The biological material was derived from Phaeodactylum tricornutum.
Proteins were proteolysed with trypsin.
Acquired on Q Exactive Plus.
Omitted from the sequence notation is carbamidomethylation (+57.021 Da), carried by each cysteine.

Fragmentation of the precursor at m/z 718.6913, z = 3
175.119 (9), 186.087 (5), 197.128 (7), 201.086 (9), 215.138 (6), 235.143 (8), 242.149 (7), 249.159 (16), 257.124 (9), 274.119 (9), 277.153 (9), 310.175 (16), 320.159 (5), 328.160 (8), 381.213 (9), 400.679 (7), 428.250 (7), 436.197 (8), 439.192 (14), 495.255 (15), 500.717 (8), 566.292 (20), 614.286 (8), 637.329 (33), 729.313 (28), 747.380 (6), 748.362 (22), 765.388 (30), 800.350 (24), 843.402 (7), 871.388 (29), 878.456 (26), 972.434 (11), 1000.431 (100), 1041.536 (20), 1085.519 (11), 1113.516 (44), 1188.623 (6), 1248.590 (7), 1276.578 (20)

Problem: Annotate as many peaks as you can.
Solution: y2+ = 310.175; y3+ = 381.213; y4+ = 495.255; y5+ = 566.292; y6+ = 637.329; y7+ = 765.388; y9+ = 1041.536; b5+ = 614.286; b6+ = 729.313; b7+ = 800.350; b7++ = 400.679; b8+ = 871.388; b8++ = 436.197; b9+ = 1000.431; b9++ = 500.717; b10+ = 1113.516; b11+ = 1276.578; y7-NH3+ = 748.362; a9+ = 972.434; a10+ = 1085.519; a11+ = 1248.590; internal AN = 186.087; internal AE = 201.086; internal LQ = 242.149; internal LY-CO = 249.159; internal AAN = 257.124; internal LY = 277.153; internal AANA = 328.160

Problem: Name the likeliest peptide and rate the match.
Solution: DRNVEDAAELYLQAANAYK
Confidence: 90%

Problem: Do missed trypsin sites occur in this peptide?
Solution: Missed cleavage count: 1; located after R2.

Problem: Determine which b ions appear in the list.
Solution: b5, b6, b7, b8, b9, b10 and b11.

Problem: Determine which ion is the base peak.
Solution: m/z 1000.431 is assigned as b9+, that is, the first 9 residues (DRNVEDAAE), charge 1+.

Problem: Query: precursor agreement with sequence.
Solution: The error is +6.1 ppm relative to the theoretical m/z of 718.6869.